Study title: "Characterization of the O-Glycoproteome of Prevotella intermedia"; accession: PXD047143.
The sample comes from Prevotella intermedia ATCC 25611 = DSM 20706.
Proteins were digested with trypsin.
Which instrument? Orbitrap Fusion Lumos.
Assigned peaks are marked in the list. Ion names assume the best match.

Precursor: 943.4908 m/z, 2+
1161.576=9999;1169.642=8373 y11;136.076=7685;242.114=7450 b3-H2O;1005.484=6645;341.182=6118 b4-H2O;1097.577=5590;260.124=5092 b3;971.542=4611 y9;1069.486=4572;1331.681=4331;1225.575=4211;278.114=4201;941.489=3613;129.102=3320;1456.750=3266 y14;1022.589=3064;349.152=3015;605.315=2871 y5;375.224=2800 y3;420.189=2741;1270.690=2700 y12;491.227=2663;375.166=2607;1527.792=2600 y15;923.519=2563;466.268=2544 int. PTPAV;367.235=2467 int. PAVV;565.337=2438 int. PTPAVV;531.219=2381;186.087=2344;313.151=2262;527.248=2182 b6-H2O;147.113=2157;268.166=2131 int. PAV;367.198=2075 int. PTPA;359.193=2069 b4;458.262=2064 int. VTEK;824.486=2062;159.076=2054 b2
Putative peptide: SATVADATPTPAVVTEKVE
Match probability: 0.99
Competing matches: -
PTMs: none
Molecular formula: C81H136N20O31
Monoisotopic mass: 1884.9680 Da
Share of listed intensity explained: 45%
Cleavages seen: 9 of 18
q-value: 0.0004
Specificity: one end was not made by the enzyme
Stretches of unproven order: S1-A2, D6-A7, P9-T10, P11-V14, T15-E16, K17-E19